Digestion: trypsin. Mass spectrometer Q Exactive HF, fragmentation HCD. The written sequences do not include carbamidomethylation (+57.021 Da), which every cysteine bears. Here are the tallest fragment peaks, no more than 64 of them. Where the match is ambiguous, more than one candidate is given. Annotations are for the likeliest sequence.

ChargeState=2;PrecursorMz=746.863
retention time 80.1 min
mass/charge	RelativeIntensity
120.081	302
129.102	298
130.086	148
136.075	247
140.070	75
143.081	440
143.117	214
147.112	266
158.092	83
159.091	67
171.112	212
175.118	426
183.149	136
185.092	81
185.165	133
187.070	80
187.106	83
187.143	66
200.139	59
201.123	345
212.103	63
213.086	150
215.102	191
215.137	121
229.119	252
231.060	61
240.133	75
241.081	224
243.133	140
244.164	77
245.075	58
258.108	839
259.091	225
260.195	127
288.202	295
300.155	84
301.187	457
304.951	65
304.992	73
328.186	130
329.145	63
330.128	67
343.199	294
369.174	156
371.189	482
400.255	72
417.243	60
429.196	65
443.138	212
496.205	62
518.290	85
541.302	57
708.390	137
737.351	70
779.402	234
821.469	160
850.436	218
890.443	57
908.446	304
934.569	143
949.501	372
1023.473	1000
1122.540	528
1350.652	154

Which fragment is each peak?
ion	m/z
y1	175.118
y2	288.202
y3	417.243
y4	518.290
y6	779.402
y7	908.446
y8	1023.473
y9	1122.540
y11	1350.652
b1	143.081
b2	258.108
b3	371.189
y1-17	158.092
a3	343.199
int(VD-28)	187.106
int(DL-28)	201.123
int(VD)	215.102
int(EL-28)	215.137
int(DL)	229.119
int(EL)	243.133
int(DE)	245.075
int(DLV)	328.186
F immonium	120.081

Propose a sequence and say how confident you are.
1. [+43.0058]-VDLVDENFTELR [85%]